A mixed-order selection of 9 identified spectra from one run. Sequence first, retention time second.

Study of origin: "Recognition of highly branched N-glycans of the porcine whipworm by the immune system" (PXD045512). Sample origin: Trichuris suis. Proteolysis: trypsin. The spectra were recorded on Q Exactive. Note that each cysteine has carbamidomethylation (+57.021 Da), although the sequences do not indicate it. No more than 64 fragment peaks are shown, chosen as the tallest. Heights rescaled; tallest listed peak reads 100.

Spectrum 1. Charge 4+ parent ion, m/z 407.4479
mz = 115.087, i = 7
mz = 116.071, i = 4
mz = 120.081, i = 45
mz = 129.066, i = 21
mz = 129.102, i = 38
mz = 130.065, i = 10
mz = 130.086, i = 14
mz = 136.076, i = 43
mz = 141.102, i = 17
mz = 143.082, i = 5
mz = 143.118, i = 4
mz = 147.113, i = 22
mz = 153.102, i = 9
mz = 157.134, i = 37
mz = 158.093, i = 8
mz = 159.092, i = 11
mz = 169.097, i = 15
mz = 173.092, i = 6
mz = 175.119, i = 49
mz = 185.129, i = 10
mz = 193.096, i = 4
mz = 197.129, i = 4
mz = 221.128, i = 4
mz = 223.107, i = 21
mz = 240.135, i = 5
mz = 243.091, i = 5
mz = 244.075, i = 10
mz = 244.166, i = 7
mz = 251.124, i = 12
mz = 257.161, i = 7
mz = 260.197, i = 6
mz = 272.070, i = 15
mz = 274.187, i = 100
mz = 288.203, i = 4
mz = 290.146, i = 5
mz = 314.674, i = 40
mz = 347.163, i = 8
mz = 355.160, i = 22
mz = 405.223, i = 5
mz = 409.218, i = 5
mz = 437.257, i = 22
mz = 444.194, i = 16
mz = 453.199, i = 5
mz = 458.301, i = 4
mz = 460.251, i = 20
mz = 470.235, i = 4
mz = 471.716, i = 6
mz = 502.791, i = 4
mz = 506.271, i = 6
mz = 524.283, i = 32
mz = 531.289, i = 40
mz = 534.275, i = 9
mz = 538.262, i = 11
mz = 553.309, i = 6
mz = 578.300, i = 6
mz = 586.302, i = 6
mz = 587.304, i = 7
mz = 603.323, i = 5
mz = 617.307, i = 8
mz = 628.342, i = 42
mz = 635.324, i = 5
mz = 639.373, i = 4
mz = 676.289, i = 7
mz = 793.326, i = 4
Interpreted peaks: immonium F (120.081); immonium Y (136.076); y1-NH3 (158.093); y1 (175.119); y2-NH3 (257.161); b2-NH3 (272.070); y2 (274.187); b5^2+ (347.163); FTR internal (405.223); y3 (437.257); b7-H2O^2+ (444.194); b7^2+ (453.199); TRPD internal (470.235); y4-H2O (506.271); y4 (524.283); y10-H2O^2+ (587.304); y5-H2O (603.323); b5-NH3 (676.289)
First choice: QCFTRPDTPSYVR
Conf.: 99%
tR = 22.8 min

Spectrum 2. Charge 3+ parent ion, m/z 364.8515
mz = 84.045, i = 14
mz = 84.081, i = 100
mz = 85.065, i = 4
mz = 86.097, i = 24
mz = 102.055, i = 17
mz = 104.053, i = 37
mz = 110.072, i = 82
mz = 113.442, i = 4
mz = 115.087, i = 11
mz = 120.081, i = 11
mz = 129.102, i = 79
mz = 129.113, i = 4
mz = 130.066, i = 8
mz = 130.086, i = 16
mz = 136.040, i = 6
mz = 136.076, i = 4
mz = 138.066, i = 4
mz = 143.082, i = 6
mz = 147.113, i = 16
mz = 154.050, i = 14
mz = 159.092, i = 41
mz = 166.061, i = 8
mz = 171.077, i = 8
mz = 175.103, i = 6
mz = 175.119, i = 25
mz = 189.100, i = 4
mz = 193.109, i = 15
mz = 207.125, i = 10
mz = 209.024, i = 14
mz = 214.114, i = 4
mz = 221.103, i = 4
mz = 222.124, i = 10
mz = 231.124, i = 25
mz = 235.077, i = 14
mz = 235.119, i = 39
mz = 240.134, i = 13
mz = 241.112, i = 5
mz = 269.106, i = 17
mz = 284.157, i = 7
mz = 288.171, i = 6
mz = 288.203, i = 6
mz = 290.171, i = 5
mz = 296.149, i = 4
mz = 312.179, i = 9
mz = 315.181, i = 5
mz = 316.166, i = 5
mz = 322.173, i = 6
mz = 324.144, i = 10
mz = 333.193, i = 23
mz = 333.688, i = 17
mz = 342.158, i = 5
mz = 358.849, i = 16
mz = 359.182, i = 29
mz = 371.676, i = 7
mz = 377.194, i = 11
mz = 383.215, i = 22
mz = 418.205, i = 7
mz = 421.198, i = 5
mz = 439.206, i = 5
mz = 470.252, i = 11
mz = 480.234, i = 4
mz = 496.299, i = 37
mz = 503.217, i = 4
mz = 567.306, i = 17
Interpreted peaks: immonium E-H2O (84.045); immonium K-NH3 (84.081); a1 (102.055); immonium M (104.053); immonium H (110.072); y1-H2O (129.102); y1-NH3 (130.086); y1 (147.113); immonium W (159.092); b3-H2O^2+ (189.100); b2-H2O (240.134); y4^2+ (284.157); y2-H2O (315.181); y2-NH3 (316.166); y2 (333.193); precursor-H2O^3+ (358.849); b6-H2O^2+ (371.676); b3-H2O (377.194); y6^2+ (418.205); PHW internal (421.198); y3 (470.252); HMPH internal (503.217); y4 (567.306)
First choice: EKHMPHWK
Conf.: 99%
tR = 19.9 min

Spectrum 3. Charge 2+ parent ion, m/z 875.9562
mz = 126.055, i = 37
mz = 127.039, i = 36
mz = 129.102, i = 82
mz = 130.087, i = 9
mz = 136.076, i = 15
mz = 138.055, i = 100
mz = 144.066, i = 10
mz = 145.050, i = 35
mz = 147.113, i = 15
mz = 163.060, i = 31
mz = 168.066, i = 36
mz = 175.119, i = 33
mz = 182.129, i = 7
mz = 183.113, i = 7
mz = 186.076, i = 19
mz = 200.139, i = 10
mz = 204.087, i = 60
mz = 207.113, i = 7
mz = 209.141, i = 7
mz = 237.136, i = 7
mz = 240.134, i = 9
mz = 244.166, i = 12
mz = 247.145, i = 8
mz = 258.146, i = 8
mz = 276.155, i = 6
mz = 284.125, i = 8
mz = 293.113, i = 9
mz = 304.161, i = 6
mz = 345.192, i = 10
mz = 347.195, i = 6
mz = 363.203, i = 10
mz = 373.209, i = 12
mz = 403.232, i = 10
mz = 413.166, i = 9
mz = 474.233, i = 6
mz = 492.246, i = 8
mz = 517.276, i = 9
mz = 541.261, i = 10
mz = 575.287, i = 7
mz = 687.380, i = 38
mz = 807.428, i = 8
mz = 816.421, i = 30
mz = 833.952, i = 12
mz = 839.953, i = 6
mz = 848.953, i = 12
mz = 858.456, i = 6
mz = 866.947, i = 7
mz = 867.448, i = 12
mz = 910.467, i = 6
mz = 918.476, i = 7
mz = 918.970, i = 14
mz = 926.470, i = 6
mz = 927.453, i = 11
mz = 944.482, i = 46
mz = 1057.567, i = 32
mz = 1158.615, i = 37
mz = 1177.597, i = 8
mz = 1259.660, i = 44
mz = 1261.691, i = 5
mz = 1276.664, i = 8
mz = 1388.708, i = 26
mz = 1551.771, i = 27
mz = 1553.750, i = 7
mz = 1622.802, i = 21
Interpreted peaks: immonium Y (136.076); y1 (175.119); b2-H2O (182.129); b2-NH3 (183.113); b2 (200.139); YE internal (293.113); y2 (304.161); b3-H2O (345.192); b3 (363.203); y3 (403.232); b4-H2O (474.233); b4 (492.246); y4 (517.276); b5-H2O (575.287); y6 (687.380); b7 (807.428); y7 (816.421); precursor-H2O^2+ (866.947); precursor-NH3^2+ (867.448); y8-H2O (926.470); y8-NH3 (927.453); y8 (944.482); y9 (1057.567); y10 (1158.615); y11 (1259.660); y12 (1388.708); y13 (1551.771); y14 (1622.802)
First choice: KAYETTLQEGLNVER
Conf.: 99%
tR = 27.6 min

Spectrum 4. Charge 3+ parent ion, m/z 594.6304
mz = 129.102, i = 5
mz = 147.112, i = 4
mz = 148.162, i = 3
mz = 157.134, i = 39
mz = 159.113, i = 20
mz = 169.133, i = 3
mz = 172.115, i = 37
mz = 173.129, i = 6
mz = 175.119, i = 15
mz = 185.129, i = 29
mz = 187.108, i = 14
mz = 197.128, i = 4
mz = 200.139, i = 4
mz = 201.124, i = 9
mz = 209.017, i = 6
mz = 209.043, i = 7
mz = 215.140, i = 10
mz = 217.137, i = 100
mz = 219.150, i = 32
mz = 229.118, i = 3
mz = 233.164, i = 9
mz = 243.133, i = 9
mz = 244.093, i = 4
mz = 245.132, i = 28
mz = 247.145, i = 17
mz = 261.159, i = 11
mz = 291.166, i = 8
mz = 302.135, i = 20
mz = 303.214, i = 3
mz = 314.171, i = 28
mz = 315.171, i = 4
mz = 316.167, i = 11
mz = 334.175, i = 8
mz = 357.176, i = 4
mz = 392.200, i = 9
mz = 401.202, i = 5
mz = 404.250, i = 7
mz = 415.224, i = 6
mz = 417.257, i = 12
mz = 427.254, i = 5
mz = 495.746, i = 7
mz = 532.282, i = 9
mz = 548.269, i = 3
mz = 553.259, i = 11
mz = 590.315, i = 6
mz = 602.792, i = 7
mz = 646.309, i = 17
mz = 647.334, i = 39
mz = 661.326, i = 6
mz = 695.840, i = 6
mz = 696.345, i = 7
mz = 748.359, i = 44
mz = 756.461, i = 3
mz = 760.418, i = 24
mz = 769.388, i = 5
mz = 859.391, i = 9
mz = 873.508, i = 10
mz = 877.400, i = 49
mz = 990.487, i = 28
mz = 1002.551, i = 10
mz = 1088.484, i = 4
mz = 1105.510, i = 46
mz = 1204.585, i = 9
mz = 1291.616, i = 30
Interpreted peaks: VS-CO internal (159.113); y1 (175.119); VS internal (187.108); DI-CO internal (201.124); IE-CO internal (215.140); a2 (217.137); FV-CO internal (219.150); DI internal (229.118); LF-CO internal (233.164); IE internal (243.133); b2 (245.132); FV internal (247.145); LF internal (261.159); SVD internal (302.135); y2 (303.214); FVS-H2O internal (316.167); FVS internal (334.175); b3 (392.200); VSVD internal (401.202); y3 (417.257); y8^2+ (495.746); y4 (532.282); y9^2+ (553.259); y10^2+ (602.792); y11^2+ (646.309); y5 (661.326); y12^2+ (695.840); y12^2+ isotope (696.345); y6 (748.359); y7-H2O (859.391); y7 (877.400); y8 (990.487); y9-NH3 (1088.484); y9 (1105.510); y10 (1204.585); y11 (1291.616)
First choice: MLFVSVDIESEDNKR
Conf.: 99%
tR = 32.6 min

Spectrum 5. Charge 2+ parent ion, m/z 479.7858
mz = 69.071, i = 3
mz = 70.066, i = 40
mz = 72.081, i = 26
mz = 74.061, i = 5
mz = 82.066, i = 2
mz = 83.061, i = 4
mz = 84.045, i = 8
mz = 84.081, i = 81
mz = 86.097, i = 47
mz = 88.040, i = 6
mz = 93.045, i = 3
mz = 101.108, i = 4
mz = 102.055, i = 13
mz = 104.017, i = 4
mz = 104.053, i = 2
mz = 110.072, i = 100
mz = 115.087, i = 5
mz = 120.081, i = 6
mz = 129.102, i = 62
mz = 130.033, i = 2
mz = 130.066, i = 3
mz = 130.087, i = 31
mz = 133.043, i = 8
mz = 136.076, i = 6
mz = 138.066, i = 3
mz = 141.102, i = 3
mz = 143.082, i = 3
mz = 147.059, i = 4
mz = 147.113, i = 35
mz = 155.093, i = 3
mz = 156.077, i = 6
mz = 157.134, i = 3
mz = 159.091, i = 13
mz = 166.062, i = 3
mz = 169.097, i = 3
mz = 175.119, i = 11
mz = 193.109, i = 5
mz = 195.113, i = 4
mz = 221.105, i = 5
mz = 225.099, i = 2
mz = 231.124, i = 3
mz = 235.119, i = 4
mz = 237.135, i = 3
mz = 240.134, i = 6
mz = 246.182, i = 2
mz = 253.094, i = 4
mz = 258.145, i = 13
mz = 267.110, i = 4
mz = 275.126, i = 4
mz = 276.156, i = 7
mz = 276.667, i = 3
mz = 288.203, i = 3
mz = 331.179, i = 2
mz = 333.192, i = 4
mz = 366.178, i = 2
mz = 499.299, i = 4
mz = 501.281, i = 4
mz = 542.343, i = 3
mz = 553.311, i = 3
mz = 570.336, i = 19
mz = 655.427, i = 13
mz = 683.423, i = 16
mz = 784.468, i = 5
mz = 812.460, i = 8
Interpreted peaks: immonium T (74.061); immonium E-H2O (84.045); immonium K-NH3 (84.081); immonium L/I (86.097); immonium K (101.108); immonium E (102.055); y1-H2O (129.102); y1-NH3 (130.087); y1 (147.113); y2-H2O (258.145); y2 (276.156); b5-H2O^2+ (276.667); b4 (499.299); a5 (542.343); b5-NH3 (553.311); b5 (570.336); a6 (655.427); b6 (683.423); a7 (784.468); b7 (812.460)
First choice: RIQTAIEK
Conf.: 98%
tR = 19.8 min

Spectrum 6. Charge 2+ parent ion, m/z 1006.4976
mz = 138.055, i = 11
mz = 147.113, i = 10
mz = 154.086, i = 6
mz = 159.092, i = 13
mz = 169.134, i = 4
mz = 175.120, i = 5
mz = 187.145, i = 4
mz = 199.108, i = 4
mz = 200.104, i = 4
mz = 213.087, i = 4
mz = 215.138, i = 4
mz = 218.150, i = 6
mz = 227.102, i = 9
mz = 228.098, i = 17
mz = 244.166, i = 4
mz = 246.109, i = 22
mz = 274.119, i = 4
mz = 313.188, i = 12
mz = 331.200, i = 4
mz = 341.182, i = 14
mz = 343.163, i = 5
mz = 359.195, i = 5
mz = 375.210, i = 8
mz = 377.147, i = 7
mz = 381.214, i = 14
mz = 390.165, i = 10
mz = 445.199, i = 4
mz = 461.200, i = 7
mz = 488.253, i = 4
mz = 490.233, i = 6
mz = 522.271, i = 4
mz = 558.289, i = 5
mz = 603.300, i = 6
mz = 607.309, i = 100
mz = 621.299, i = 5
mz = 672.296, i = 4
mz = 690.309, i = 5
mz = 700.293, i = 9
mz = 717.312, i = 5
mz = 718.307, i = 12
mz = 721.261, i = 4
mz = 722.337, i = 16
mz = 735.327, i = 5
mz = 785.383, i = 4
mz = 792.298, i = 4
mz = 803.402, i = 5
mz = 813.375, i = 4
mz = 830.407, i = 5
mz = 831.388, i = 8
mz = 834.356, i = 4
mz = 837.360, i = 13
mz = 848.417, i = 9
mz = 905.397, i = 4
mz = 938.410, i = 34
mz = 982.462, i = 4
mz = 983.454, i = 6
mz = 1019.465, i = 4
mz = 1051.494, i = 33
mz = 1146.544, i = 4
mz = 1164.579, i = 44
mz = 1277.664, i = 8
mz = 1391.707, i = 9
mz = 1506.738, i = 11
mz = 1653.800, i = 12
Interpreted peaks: y1 (147.113); TI-CO internal (187.145); PE-CO internal (199.108); DP internal (213.087); TI internal (215.138); y2 (218.150); PE internal (227.102); b3-H2O (228.098); b3 (246.109); a4 (331.200); b4-H2O (341.182); DNI internal (343.163); b4 (359.195); FDN internal (377.147); y3 (381.214); PEY internal (390.165); b5-H2O (488.253); IFDN internal (490.233); y5 (607.309); b7-NH3 (718.307); y6 (722.337); b7 (735.327); b8-H2O (830.407); b8-NH3 (831.388); y7 (837.360); b8 (848.417); y8 (938.410); y9 (1051.494); y10 (1164.579); y11 (1277.664); y12 (1391.707); y13 (1506.738); y14 (1653.800)
First choice: SGTIFDNILLTDDPEYAK
Conf.: 99%
tR = 40.6 min

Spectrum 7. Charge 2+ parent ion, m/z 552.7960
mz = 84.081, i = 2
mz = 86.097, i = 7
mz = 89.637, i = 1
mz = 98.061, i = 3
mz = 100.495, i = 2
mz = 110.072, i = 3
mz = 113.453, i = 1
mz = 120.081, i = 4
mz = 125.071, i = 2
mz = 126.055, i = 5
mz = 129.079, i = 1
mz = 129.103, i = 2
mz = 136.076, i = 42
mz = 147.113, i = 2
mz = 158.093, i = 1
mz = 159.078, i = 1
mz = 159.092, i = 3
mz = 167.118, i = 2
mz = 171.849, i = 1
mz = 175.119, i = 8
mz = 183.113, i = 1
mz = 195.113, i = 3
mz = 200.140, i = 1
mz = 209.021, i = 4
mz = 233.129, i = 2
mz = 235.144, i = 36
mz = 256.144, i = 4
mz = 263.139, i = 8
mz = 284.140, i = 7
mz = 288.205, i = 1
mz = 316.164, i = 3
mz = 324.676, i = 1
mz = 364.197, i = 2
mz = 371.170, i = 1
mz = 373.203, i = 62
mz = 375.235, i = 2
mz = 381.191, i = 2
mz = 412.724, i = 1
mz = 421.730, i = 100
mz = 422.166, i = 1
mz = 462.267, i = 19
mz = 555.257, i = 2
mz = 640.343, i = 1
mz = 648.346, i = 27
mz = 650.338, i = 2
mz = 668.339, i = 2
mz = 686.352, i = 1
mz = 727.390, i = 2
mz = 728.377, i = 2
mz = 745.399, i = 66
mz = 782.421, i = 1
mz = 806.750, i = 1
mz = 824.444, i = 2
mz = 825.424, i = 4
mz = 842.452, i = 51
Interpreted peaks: immonium L/I (86.097); immonium Y (136.076); y1-NH3 (158.093); immonium W (159.092); PP-CO internal (167.118); y1 (175.119); PP internal (195.113); a2 (235.144); PW-CO internal (256.144); b2 (263.139); PW internal (284.140); y2 (288.205); y5-NH3^2+ (316.164); y5^2+ (324.676); y6-H2O^2+ (364.197); PWS internal (371.170); y6^2+ (373.203); y3 (375.235); PPW internal (381.191); y7-H2O^2+ (412.724); y7^2+ (421.730); y4 (462.267); PPWSS internal (555.257); y5 (648.346); PPWSSI internal (668.339); y6-H2O (727.390); y6-NH3 (728.377); y6 (745.399); y7-H2O (824.444); y7-NH3 (825.424); y7 (842.452)
First choice: VYPPWSSIR
Conf.: 99%
tR = 31.5 min

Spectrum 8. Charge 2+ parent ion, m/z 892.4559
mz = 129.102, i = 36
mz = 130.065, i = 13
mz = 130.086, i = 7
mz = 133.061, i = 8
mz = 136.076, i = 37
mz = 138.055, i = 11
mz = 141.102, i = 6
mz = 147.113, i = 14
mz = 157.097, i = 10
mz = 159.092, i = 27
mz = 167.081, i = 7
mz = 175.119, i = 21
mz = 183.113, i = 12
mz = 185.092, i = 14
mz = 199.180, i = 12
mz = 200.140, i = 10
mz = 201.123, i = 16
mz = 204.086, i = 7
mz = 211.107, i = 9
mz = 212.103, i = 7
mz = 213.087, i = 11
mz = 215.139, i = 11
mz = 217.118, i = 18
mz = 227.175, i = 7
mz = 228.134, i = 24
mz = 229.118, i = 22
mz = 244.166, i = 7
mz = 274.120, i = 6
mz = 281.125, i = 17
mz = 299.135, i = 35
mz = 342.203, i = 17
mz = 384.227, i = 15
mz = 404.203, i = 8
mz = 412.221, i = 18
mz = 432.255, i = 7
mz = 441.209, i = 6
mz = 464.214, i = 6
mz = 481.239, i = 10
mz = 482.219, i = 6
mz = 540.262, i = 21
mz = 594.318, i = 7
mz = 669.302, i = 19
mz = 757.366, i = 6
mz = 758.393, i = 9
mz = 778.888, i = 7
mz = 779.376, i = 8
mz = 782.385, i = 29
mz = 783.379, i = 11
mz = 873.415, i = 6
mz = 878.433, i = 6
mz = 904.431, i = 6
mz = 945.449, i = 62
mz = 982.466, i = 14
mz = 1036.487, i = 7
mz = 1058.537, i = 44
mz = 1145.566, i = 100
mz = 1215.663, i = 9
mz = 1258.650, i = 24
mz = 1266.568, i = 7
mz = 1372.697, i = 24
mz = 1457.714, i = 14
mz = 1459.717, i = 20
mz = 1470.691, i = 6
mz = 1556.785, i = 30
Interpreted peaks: immonium Y (136.076); PS-CO internal (157.097); PS-H2O internal (167.081); y1 (175.119); LS-H2O internal (183.113); PS internal (185.092); a2 (200.140); LS internal (201.123); b2-NH3 (211.107); NP internal (212.103); b2 (228.134); NPS-H2O internal (281.125); NPS internal (299.135); a4 (384.227); b4 (412.221); y4 (540.262); y5 (669.302); y13^2+ (778.888); y6 (782.385); y7 (945.449); y8 (1058.537); y9 (1145.566); y10 (1258.650); y11 (1372.697); y12 (1459.717); y13 (1556.785)
First choice: LNPSNLSLYLESFMR
Conf.: 99%
tR = 44.2 min

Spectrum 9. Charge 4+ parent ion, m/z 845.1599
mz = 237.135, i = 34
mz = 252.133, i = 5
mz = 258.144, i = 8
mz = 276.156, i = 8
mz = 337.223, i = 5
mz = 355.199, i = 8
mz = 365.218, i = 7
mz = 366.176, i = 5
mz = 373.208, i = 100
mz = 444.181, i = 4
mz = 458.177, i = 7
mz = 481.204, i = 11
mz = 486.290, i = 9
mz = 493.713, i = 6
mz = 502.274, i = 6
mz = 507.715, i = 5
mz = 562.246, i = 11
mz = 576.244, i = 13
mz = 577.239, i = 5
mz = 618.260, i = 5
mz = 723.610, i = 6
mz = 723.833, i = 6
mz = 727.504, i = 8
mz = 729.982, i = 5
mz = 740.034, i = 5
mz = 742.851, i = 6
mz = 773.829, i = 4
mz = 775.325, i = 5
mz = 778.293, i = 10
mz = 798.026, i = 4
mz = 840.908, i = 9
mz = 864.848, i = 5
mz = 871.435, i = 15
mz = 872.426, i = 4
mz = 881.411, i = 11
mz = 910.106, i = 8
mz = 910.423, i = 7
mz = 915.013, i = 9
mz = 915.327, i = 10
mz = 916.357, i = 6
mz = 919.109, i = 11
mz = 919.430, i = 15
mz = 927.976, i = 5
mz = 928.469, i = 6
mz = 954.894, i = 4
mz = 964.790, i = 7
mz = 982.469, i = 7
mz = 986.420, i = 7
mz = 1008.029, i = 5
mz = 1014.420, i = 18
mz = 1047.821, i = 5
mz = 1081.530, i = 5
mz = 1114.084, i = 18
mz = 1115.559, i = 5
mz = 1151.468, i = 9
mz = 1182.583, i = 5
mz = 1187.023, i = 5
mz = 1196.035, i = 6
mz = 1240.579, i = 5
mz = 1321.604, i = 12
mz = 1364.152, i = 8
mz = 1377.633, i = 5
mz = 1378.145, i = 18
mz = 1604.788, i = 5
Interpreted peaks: b2 (237.135); PPG internal (252.133); y2-H2O (258.144); y2 (276.156); y3-H2O (355.199); PPVA internal (365.218); b3 (366.176); y3 (373.208); b7^2+ (458.177); b4 (481.204); y4 (486.290); PPGIH internal (502.274); b8^2+ (507.715); b9^2+ (576.244); b5 (618.260); b13^2+ (775.325); b6 (778.293); precursor-NH3^4+ (840.908); b24^3+ (881.411); y17^2+ (915.013); b25^3+ (919.109); b16-NH3^2+ (954.894); b26^3+ (964.790); a8 (986.420); y19^2+ (1008.029); b8 (1014.420); y28^3+ (1047.821); y21^2+ (1114.084); b9 (1151.468); b21-H2O^2+ (1187.023); b21^2+ (1196.035); b24^2+ (1321.604); b25^2+ (1378.145)
First choice: HVEDHCHVHPDADGYRPPVATPPGIHIPEK
Conf.: 99%
tR = 54.5 min